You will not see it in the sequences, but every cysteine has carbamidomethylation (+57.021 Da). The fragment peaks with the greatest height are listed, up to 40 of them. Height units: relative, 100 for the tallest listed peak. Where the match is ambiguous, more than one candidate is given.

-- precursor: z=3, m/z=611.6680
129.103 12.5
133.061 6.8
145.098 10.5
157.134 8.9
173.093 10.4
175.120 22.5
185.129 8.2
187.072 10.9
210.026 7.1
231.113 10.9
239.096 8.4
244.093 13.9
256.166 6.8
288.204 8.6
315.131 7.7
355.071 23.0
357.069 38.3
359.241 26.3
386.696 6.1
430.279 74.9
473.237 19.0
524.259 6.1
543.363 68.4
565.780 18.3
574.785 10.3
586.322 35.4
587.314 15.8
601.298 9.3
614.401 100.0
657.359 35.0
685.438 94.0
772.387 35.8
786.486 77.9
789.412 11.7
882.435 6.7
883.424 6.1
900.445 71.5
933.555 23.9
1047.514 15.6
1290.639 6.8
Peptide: KGDTALADQFTAAIAAIR, 0.99
Modified residues: none
Mass error: +1.6 ppm
Share of listed intensity explained: 86%
Cleavages seen: 13 of 17
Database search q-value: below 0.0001
Neutral mass: 1831.982 Da
Residues the ladder does not order: K1-A5
Fragment ions: 175.120 -> y1 | 288.204 -> y2 | 359.241 -> y3 | 430.279 -> y4 | 543.363 -> y5 | 614.401 -> y6 | 685.438 -> y7 | 786.486 -> y8 | 933.555 -> y9 | 473.237 -> b5 | 586.322 -> b6 | 657.359 -> b7 | 772.387 -> b8 | 386.696 -> b8(2+) | 900.445 -> b9 | 1047.514 -> b10 | 524.259 -> b10(2+) | 574.785 -> b11(2+) | 1290.639 -> b13 | 882.435 -> b9-18 | 883.424 -> b9-17 | 565.780 -> b11-18(2+) | 601.298 -> b12-18(2+) | 145.098 -> internal TA-28 | 157.134 -> internal AL-28 | 173.093 -> internal TA | 185.129 -> internal AL | 187.072 -> internal AD | 244.093 -> internal DQ | 256.166 -> internal ALA | 315.131 -> internal ADQ

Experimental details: Digested with trypsin. The measurements were made on Q Exactive.